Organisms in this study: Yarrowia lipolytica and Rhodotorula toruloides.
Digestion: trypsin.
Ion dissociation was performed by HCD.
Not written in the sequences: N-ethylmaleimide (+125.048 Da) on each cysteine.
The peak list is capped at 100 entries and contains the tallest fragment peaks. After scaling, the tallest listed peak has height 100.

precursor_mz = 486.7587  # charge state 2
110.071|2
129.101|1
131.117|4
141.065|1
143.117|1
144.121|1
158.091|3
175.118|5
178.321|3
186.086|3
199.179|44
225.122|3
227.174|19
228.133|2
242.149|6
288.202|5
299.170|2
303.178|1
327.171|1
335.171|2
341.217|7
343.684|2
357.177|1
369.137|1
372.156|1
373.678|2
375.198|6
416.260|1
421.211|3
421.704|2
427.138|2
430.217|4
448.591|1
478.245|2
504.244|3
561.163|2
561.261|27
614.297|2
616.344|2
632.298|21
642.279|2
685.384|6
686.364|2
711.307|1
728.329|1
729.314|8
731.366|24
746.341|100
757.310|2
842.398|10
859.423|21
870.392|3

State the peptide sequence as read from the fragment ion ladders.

The neutral mass is 971.503 Da for the 2+ precursor at m/z 486.7587.

y ladder as read from the C-terminus, with water plus a proton (19.018) as the base:
y1 175.118: +156.100 = R
y3 375.198: +200.080 = a gap that may be A + E (this step gives no order)
y4 504.244: +129.046 = E
y5 561.261: +57.017 = G
y6 632.298: +71.037 = A
y7 746.341: +114.043 = N
y8 859.423: +113.082 = L/I
The whole peptide (MH+) lies 113.09 above the last y ion, matching L/I

b series from the N-terminal end, starting value H+ (1.007):
b2 227.174: +226.167 = a gap consistent with L/I + L/I
b3 341.217: +114.043 = N

Together the steps give LLNAGE<gap 200.080>R, with each open stretch written as its mass. Mass does not tell L from I, so L stands for either.

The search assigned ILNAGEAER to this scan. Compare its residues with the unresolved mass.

AE accounts for the 200.080 gap (calc. 200.080).
Whole peptide: calculated 971.504 Da, measured 971.503.

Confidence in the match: 99%
Peak labels: 158.09: y1-NH3, 175.12: y1, 186.09: internal NA, 199.18: a2, 227.17: b2, 228.13: internal LN, 299.17: internal LNA, 341.22: b3, 373.68: y7++, 375.20: y3, 421.21: y8-H2O++, 421.70: y8-NH3++, 430.22: y8++, 478.25: parent-NH3++, 504.24: y4, 561.26: y5, 632.30: y6, 728.33: y7-H2O, 729.31: y7-NH3, 746.34: y7, 842.40: y8-NH3, 859.42: y8